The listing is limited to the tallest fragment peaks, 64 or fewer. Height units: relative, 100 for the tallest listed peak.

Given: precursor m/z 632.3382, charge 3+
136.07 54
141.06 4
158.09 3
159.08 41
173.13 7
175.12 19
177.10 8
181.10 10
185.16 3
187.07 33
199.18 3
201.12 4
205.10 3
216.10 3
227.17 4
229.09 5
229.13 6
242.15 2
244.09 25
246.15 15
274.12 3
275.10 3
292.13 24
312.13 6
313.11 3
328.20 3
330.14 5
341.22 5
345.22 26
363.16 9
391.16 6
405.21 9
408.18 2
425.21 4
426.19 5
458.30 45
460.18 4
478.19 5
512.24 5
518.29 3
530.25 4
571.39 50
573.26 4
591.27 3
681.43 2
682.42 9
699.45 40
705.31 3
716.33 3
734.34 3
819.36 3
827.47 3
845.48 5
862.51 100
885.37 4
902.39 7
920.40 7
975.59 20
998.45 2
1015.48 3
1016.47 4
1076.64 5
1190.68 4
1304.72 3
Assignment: DAGFSLNNTIYQLLVAR (confident)
PTMs: none
Molecular formula: C85H135N23O26
Theoretical neutral mass: 1893.9949 Da
Explained intensity: 90%
Measured neutral mass: 1893.993 Da
Order taken from the database: D1-A2
What each peak is: 136.07 imm Y, 158.09 y1-NH3, 159.08 a2, 173.13 internal-SL-CO, 175.12 y1, 177.10 internal-GF-CO, 187.07 b2, 199.18 internal-LL-CO, 201.12 internal-SL, 205.10 internal-GF, 216.10 a3, 227.17 internal-LL, 229.09 internal-NN, 229.13 y2-NH3, 242.15 internal-QL, 244.09 b3, 246.15 y2, 292.13 internal-YQ, 312.13 internal-NNT-H2O, 328.20 y3-NH3, 330.14 internal-NNT, 345.22 y3, 363.16 a4, 391.16 b4, 405.21 internal-IYQ, 458.30 y4, 460.18 b5-H2O, 478.19 b5, 518.29 internal-IYQL, 571.39 y5, 573.26 b6-H2O, 591.27 b6, 682.42 y6-NH3, 699.45 y6, 705.31 b7, 819.36 b8, 845.48 y7-NH3, 862.51 y7, 902.39 b9-H2O, 920.40 b9, 975.59 y8, 1015.48 b10-H2O, 1016.47 b10-NH3, 1076.64 y9, 1190.68 y10, 1304.72 y11

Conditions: The biological material was derived from Sparus aurata. The sample: material: skin mucus; treatment: hypoxia. Digested with trypsin. Spectrometer: Q Exactive.